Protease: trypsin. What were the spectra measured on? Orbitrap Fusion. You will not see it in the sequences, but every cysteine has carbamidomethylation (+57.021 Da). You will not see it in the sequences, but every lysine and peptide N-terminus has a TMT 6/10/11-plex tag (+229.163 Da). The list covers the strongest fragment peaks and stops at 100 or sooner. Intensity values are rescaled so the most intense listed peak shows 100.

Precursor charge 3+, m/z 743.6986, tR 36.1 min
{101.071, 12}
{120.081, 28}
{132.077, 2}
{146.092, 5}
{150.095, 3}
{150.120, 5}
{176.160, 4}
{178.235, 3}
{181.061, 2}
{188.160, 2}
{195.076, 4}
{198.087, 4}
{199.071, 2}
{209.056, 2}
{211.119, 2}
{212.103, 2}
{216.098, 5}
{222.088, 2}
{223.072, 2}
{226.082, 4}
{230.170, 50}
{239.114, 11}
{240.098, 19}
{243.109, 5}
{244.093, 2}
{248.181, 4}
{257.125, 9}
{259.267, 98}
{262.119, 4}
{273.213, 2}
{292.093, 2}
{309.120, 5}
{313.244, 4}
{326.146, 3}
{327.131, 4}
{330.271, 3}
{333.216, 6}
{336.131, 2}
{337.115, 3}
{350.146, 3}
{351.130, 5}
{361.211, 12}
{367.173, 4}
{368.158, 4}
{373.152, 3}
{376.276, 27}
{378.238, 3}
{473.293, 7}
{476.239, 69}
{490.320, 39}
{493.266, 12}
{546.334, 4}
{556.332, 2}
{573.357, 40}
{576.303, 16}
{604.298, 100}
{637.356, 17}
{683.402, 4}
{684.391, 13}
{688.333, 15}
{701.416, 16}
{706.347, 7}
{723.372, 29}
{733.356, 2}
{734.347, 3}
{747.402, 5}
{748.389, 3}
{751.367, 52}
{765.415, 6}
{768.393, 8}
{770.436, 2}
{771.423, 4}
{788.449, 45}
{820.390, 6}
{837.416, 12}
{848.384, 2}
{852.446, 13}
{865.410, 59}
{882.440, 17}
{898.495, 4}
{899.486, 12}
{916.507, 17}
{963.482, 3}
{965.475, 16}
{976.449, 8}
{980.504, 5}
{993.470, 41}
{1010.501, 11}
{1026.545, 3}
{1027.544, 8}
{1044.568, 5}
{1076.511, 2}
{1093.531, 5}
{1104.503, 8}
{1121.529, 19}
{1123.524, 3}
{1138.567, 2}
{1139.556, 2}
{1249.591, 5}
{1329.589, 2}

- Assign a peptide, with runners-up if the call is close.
  MDQFNQQQQSQM(+15.99)NK
Certainty: secure, 99%
Alternative assignments: none found

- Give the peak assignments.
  {"604.298": "b3", "476.239": "b2", "865.410": "b5", "751.367": "b4", "230.170": "intact tag", "788.449": "y5-CH4SO", "993.470": "b6", "573.357": "y3-CH4SO", "490.320": "y2", "723.372": "a4", "120.081": "imm. F", "376.276": "y1", "1121.529": "b7", "637.356": "y3", "916.507": "y6-CH4SO", "701.416": "y4-CH4SO", "576.303": "a3", "965.475": "a6", "852.446": "y5", "101.071": "imm. Q", "361.211": "b1", "837.416": "a5", "257.125": "internal-QQ", "1104.503": "b7-NH3", "976.449": "b6-NH3", "473.293": "y2-NH3", "765.415": "y4", "333.216": "a1", "980.504": "y6", "1044.568": "y7-CH4SO", "1249.591": "b8", "1093.531": "a7", "747.402": "y4-H2O", "216.098": "internal-QS", "243.109": "internal-NQ", "198.087": "internal-QS-H2O", "262.119": "internal-FN", "734.347": "b4-NH3", "748.389": "y4-NH3", "963.482": "y6-NH3", "733.356": "b4-H2O", "848.384": "b5-NH3", "244.093": "internal-DQ"}

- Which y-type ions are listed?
  y1, y2, y3, y4, y5 and y6.

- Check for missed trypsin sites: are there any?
  Zero missed sites.